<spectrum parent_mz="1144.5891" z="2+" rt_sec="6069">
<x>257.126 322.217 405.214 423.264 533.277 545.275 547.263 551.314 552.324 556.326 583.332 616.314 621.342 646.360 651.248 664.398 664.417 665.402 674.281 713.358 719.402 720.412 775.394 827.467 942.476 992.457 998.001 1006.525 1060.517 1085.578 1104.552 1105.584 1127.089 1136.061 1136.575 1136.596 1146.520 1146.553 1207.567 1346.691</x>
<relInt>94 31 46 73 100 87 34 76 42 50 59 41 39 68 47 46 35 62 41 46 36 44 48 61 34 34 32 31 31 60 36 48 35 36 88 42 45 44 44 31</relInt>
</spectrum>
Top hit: YLQQLESEIDELYIQYIK (confidence 0.99)
Modifications: none; Precursor error: +0.6 ppm; Matched intensity: 35%; Cleavages seen: 10 of 17; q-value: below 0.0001; Species: Homo sapiens
Peaks accounted for:
533.277  b4+
551.314  y4+
423.264  y3+
646.360  b5+
827.467  y6+
775.394  b6+
405.214  b3+
664.398  y5+
1104.552  b9+
1136.061  precursor-NH3++
942.476  y15++
998.001  y16-NH3++
1006.525  y16++

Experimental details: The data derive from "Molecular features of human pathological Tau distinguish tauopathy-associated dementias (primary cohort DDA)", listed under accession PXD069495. This one is from Homo sapiens. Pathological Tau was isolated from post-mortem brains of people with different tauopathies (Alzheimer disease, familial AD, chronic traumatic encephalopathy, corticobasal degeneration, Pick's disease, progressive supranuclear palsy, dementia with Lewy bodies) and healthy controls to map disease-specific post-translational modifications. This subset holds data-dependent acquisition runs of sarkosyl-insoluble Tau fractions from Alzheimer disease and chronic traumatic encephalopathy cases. Sample details: material: cerebral cortex; clinical group: Alzheimer disease; extract: sarkosyl-insoluble fraction. Protease used: trypsin. Note that the instrument was timsTOF Pro.